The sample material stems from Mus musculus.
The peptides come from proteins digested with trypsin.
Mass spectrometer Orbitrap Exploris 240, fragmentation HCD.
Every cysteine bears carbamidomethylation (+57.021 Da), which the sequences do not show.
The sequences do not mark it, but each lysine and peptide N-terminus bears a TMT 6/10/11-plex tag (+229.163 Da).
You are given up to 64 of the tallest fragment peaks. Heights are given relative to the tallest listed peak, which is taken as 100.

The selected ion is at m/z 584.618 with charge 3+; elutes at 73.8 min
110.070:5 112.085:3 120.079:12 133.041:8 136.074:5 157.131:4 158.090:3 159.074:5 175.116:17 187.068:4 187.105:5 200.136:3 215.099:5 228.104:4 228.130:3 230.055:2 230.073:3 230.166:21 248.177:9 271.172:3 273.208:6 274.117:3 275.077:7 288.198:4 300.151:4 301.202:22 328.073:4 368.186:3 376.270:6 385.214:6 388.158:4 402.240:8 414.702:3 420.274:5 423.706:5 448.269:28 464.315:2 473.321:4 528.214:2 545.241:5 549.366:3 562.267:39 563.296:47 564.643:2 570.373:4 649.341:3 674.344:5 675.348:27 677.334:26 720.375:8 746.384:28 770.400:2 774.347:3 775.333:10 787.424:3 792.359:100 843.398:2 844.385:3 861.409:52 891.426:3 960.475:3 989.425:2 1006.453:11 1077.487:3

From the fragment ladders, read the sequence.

A neutral mass of 1750.832 Da follows from the precursor at m/z 584.618 with charge 3+.

With water plus a proton (19.018) as the starting point, the y ladder from the C-terminus reads:
y1 175.116: +156.098 = R
y2 288.198: +113.082 = L/I
y3 402.240: +114.042 = N
y4 562.267: +160.027 = C(+57.02)
y5 675.348: +113.081 = L/I
y6 746.384: +71.036 = A
y7 861.409: +115.025 = D
y8 960.475: +99.066 = V
From the last y ion to the intact peptide (MH+): 791.36 = a gap, left open

b series (read from the N-terminus; start 1.007, a proton):
b1 301.202: +300.195 = A with the terminal +229.16
b2 448.269: +147.067 = F
b3 563.296: +115.027 = D
b4 677.334: +114.038 = N
b5 792.359: +115.025 = D
b6 891.426: +99.067 = V
b7 1006.453: +115.027 = D
b8 1077.487: +71.034 = A

The peptide AFDNDVDALCNLR is the match, with a theoretical mass of 1750.851 Da. The steps do not tell L from I, so the letters chosen there are not shown by the ladders.

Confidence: confident
Explained peaks: b5 = 792.36 | y7 = 861.41 | b3 = 563.30 | y4 = 562.27 | y6 = 746.38 | b2 = 448.27 | y5 = 675.35 | b4 = 677.33 | b1 = 301.20 | whole tag = 230.17 | y1 = 175.12 | Imm-F = 120.08 | b7 = 1006.45 | b5-NH3 = 775.33 | y3 = 402.24 | Imm-C(cam) = 133.04 | internal-CN = 275.08 | a1 = 273.21 | y3-NH3 = 385.21 | internal-DA-CO = 159.07 | a2 = 420.27 | y4-NH3 = 545.24 | internal-DV-CO = 187.11 | internal-DV = 215.10 | internal-LCN = 388.16 | internal-DA = 187.07 | y2 = 288.20 | internal-DAL = 300.15 | y8 = 960.48 | y1-NH3 = 158.09 | b5-H2O = 774.35 | internal-NL = 228.13 | internal-LC = 274.12 | internal-NL-CO = 200.14 | y7-NH3 = 844.39 | a4 = 649.34 | b8 = 1077.49 | internal-DN = 230.07 | Imm-R-NH3 = 112.09 | y2-NH3 = 271.17 | b6 = 891.43 | y7-H2O = 843.40 | b7-NH3 = 989.43